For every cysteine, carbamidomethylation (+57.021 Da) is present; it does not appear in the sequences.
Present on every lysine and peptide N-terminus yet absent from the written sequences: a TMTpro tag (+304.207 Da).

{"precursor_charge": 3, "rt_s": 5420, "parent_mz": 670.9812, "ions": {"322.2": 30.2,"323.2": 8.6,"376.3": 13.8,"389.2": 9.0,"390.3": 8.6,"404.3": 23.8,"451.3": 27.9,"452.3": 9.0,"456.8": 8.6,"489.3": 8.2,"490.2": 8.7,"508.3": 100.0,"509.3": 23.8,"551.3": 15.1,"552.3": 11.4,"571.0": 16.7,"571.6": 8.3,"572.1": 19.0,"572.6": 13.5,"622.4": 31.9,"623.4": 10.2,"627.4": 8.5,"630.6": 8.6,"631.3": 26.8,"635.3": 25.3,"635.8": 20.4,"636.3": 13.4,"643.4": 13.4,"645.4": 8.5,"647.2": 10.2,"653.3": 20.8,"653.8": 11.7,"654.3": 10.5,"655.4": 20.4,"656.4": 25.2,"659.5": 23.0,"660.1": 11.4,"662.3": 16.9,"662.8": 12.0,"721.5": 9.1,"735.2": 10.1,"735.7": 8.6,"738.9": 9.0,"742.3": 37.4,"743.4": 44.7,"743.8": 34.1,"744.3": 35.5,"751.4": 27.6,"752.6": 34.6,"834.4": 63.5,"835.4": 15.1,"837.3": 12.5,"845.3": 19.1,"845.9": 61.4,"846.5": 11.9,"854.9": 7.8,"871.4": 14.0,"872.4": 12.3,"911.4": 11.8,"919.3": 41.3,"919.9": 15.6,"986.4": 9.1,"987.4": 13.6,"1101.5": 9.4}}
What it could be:
#1 VFAECNDESFWFR (secure, 99%)
Modifications: only the fixed ones
Formula: C86[13C]7H128N20[15N]2O26S
Backbone bonds with an ion: 11 of 12
Protein match: OCIA domain-containing protein 1 (OCIAD1, Q9NX40)
Location: 34-46
Protein's organism: Homo sapiens
Neutral mass: 2009.922 Da
Residues the ladder does not order: C5-N6
Fragment annotation: 322.2: y2, 376.3: a1, 404.3: b1, 508.3: y3, 509.3: y3 M+1, 551.3: b2, 571.0: b7++, 622.4: b3, 623.4: b3 M+1, 635.3: b8++, 655.4: y4, 742.3: y5, 743.4: b10-H2O++, 751.4: b4, 752.6: b10++, 845.3: b11++, 871.4: y6, 919.3: b12++, 986.4: y7

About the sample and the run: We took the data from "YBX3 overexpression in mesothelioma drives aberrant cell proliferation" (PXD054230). organism=Homo sapiens. The sample: material: cultured cells; mixed conditions: mesothelioma patient-derived cell lines 7T, 8T, 13T and healthy primary control cells. Proteins were subjected to digestion with trypsin. For these measurements the instrument was Orbitrap Fusion Lumos and fragmentation was done by CID. MS2 resolution: low (0.5 m/z tolerance).